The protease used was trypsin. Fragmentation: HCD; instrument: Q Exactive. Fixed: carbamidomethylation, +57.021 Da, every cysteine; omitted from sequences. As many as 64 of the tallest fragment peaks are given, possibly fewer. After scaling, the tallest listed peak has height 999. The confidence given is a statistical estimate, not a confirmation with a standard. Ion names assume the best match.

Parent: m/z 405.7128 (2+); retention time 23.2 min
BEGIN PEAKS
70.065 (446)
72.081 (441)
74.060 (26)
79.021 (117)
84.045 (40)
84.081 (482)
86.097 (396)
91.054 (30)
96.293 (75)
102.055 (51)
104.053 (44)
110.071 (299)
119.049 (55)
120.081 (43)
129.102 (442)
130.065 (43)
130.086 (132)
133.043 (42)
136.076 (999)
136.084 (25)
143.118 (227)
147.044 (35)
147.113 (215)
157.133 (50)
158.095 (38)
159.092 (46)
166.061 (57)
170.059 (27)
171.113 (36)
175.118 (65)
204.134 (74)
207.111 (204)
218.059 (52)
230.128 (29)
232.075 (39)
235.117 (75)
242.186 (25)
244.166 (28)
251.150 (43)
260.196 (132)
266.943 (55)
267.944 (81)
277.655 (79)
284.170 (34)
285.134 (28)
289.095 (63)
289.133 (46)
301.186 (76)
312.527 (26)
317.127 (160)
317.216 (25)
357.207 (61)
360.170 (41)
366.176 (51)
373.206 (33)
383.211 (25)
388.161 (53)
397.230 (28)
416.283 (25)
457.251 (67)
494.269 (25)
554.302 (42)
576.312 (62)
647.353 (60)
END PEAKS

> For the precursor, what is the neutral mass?
809.411 Da, i.e. (m/z − 1.00728) × 2.

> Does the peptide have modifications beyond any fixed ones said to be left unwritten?
No modifications to list.

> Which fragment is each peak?
  147.113 y1
  260.196 y2
  416.283 y4
  576.312 y5
  647.353 y6
  129.102 y1-H2O
  130.086 y1-NH3
  242.186 y2-H2O
  207.111 a2
  289.095 ACG internal
  317.127 CGV internal
  72.081 Imm-V
  84.081 Imm-K-NH3
  86.097 Imm-L/I
  133.043 Imm-C(cam)
  136.076 Imm-Y

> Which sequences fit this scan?
YACGVIK [99%]